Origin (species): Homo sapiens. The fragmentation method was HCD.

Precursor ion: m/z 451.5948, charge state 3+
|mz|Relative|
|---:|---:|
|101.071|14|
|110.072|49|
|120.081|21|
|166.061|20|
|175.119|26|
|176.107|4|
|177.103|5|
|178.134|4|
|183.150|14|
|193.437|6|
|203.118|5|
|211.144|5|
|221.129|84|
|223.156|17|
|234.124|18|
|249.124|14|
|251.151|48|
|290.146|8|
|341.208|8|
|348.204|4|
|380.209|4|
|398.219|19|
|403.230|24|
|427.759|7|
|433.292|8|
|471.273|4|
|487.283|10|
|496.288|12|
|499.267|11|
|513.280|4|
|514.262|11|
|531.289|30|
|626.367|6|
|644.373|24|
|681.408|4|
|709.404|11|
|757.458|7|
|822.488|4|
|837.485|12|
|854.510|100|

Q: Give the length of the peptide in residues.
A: Peptide length = 11 residues.

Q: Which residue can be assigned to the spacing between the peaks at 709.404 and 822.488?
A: Gap: 113.084 | Match: leucine or isoleucine (L/I) | Residue mass: 113.084

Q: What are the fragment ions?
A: y7 at 854.510, a2 at 221.129, imm(H) at 110.072, internal-LH at 251.151, y4 at 531.289, y1 at 175.119, y5 at 644.373, y3 at 403.230, imm(F) at 120.081, internal-FLH at 398.219, internal-LH-28 at 223.156, internal-PI-28 at 183.150, imm(Q) at 101.071, b2 at 249.124, y8^2 at 496.288, y7-17 at 837.485, y4-17 at 514.262, b6 at 709.404, b4 at 499.267, y8-18^2 at 487.283, y2 at 290.146, y7^2 at 427.759, y6 at 757.458, y10^2 at 626.367, internal-PI at 211.144, a6 at 681.408, a4 at 471.273, b7 at 822.488, y4-18 at 513.280, internal-LHP at 348.204

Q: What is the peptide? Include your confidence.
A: TFLHPIIQIDR, high, 99%

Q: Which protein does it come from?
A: Thyroxine-binding globulin (SERPINA7, P05543), residues 379 to 389.